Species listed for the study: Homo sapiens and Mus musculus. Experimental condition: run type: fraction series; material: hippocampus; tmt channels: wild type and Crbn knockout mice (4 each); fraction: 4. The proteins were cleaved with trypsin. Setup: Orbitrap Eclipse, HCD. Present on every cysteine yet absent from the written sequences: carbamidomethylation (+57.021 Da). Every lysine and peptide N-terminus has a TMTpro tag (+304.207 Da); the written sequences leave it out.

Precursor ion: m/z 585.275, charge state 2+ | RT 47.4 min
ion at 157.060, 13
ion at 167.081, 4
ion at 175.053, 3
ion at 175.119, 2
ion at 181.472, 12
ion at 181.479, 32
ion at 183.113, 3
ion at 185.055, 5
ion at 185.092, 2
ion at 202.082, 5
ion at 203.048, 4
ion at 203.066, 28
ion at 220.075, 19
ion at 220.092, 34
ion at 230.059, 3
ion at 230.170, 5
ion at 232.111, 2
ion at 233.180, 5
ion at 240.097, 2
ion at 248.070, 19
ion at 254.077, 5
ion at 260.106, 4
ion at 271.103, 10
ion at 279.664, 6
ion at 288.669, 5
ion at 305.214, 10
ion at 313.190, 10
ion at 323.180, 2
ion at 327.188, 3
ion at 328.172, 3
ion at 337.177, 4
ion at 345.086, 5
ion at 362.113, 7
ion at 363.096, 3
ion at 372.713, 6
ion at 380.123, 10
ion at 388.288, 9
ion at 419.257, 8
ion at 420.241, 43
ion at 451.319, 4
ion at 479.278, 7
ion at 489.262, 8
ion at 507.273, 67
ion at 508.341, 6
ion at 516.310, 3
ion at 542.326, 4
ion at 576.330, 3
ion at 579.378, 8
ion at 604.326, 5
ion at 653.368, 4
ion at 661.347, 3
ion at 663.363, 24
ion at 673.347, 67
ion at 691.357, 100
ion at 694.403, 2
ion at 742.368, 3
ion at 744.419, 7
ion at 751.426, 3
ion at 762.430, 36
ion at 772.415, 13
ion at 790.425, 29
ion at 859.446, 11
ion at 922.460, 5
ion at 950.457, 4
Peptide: DSPSVCSN [0.99]
Modified residues: only the fixed ones
Elemental formula: C40[13C]7H77N11[15N]2O19S
Share of listed intensity explained: 72%
Bond coverage: 6 of 7
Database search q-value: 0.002
Termini: one end was not made by the enzyme
Annotated peaks: internal SP-H2O 167.081, internal SP 185.092, y2-H2O+ 202.082, y2-NH3+ 203.066, internal CS-CO 220.075, y2+ 220.092, internal CS-H2O 230.059, internal VC-CO 232.111, internal CS 248.070, internal VC 260.106, intact tag 305.214, y3-H2O+ 362.113, y3-NH3+ 363.096, y3+ 380.123, b1+ 420.241, a2+ 479.278, b2-H2O+ 489.262, b2+ 507.273, a3+ 576.330, b3+ 604.326, a4+ 663.363, b4-H2O+ 673.347, b4+ 691.357, a5+ 762.430, b5-H2O+ 772.415, b5+ 790.425, a6+ 922.460, b6+ 950.457